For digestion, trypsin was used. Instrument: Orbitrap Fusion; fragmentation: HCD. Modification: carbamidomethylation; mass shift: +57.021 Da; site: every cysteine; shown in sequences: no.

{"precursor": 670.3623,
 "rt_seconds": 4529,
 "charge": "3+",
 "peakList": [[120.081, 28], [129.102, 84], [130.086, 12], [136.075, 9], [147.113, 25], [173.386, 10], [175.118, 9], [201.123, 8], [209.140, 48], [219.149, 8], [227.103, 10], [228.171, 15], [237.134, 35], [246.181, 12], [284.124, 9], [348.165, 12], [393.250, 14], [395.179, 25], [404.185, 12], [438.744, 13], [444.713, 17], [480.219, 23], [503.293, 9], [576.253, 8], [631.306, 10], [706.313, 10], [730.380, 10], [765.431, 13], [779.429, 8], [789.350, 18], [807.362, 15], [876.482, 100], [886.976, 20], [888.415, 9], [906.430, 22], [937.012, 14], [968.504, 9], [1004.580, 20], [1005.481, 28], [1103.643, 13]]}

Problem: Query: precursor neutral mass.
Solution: From (m/z − 1.00728) × 3 we get 2008.065 Da.

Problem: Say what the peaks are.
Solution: {"147.113": "y1", "246.181": "y2", "393.250": "y3", "779.429": "y7", "876.482": "y8", "438.744": "y8++", "1004.580": "y9", "1103.643": "y10", "765.431": "y14++", "886.976": "y16++", "237.134": "b2", "480.219": "b4", "706.313": "b6", "807.362": "b7", "404.185": "b7++", "906.430": "b8", "129.102": "y1-H2O", "130.086": "y1-NH3", "228.171": "y2-H2O", "348.165": "b3-H2O", "789.350": "b7-H2O", "395.179": "b7-H2O++", "888.415": "b8-H2O", "444.713": "b8-H2O++", "209.140": "a2", "201.123": "int. TV", "227.103": "int. PE", "284.124": "int. PGE", "631.306": "int. PGETVF", "120.081": "imm(F)"}

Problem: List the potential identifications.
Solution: HVENPETVVKPGETVFVK 0.99

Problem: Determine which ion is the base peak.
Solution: m/z 876.482 is identified as y8, representing the last 8 residues (PGETVFVK), charge 1+.

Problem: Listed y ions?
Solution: y1, y2, y3, y7, y8, y9, y10, y14 and y16.

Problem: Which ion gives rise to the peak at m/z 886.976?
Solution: The ion y16++ accounts for m/z 886.976: the last 16 residues (ENPETVVKPGETVFVK), charge 2+.

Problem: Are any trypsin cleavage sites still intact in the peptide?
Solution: It has none.